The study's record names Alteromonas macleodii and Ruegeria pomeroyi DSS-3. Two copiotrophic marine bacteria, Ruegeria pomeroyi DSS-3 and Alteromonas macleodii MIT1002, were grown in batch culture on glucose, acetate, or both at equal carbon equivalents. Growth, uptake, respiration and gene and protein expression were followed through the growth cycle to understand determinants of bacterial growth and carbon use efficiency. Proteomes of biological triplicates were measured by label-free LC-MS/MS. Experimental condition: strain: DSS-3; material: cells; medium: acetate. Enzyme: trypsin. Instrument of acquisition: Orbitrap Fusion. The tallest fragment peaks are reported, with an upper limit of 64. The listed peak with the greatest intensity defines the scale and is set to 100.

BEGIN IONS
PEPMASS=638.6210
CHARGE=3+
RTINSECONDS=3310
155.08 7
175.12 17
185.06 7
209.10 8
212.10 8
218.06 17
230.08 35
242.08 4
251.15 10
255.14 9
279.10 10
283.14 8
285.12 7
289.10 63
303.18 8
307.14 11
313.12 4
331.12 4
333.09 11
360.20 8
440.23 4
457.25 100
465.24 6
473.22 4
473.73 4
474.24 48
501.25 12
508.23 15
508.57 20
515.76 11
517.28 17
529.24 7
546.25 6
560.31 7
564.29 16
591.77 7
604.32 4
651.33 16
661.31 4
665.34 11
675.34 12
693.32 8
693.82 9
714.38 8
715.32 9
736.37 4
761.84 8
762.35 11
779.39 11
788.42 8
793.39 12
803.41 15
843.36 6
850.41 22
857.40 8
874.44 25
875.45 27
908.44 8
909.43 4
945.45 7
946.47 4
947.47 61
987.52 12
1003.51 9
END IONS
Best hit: YDLHADQYEQGHPGGAR (prob. 0.99)
Modified residues: none
Error: -2.1 ppm
Matched intensity: 33%
Cleavages seen: 11 of 16
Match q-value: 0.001
Source protein: Muticopper oxidase domain protein (SPO3671, Q5LM92)
Order not shown by the fragments: Y1-D2, A5-Q7, G11-H12, G15-A16
Labelled peaks:
457.25 y5
508.57 y14+++ isotope
175.12 y1
651.33 y7
508.23 y14+++
501.25 a4
779.39 y8
279.10 b2
693.82 y13++ isotope
283.14 internal PGGA
908.44 y9
693.32 y13++
212.10 internal PGG
761.84 y14++
303.18 y3
360.20 y4
529.24 b4
591.77 y11-NH3++
843.36 b7
440.23 y5-NH3